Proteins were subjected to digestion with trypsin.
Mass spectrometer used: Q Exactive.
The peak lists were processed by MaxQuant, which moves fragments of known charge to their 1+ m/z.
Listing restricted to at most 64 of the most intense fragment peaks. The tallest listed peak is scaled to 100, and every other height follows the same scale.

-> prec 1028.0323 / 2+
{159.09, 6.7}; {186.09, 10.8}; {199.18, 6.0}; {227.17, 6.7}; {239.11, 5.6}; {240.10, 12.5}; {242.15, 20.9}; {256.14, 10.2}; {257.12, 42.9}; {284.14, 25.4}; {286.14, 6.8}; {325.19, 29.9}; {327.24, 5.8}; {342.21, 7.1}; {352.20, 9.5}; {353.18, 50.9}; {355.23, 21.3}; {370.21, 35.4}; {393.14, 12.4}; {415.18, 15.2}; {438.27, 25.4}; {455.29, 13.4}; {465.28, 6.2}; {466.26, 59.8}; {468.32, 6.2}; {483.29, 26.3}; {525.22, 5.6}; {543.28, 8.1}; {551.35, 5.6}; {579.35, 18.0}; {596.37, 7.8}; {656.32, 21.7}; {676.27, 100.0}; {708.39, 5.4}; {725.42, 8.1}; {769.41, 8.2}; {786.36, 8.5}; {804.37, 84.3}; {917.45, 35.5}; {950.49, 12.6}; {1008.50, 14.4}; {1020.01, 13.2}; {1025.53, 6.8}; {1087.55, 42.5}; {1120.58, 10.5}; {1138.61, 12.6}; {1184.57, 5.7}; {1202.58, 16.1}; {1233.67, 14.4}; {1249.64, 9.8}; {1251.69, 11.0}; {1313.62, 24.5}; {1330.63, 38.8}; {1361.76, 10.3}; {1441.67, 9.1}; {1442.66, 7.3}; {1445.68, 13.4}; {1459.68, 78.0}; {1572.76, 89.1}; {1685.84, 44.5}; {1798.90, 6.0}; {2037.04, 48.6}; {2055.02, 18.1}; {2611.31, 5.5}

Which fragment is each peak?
{"393.14": "y4", "676.27": "y6", "804.37": "y7", "917.45": "y8", "1087.55": "y10", "1202.58": "y11", "1330.63": "y12", "1459.68": "y13", "1572.76": "y14", "1685.84": "y15", "186.09": "b2", "257.12": "b3", "370.21": "b4", "483.29": "b5", "596.37": "b6", "725.42": "b7", "1025.53": "b10", "1138.61": "b11", "1251.69": "b12", "786.36": "y7-18", "1184.57": "y11-18", "1313.62": "y12-17", "1441.67": "y13-18", "1442.66": "y13-17", "239.11": "b3-18", "240.10": "b3-17", "352.20": "b4-18", "353.18": "b4-17", "465.28": "b5-18", "466.26": "b5-17", "579.35": "b6-17", "708.39": "b7-17", "950.49": "b9-18", "1008.50": "b10-17", "1120.58": "b11-18", "1233.67": "b12-18", "1361.76": "b13-18", "342.21": "a4", "455.29": "a5", "199.18": "int(LL-28)", "227.17": "int(LL)", "242.15": "int(GAL)", "256.14": "int(PW-28)", "284.14": "int(PW)", "286.14": "int(DGI)", "355.23": "int(GALL)", "415.18": "int(PWM)", "159.09": "imm. W"}

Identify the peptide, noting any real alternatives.
QGALLLEQDGIIKPWMGGE (near certain, 99%)

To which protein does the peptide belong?
Bifunctional ligase/repressor BirA (birA, P06709, Escherichia coli), residues 295 to 313.

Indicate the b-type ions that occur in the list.
b2, b3, b4, b5, b6, b7, b10, b11 and b12.

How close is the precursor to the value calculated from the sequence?
Referenced to the computed m/z of 1028.0326, the error is -0.3 ppm.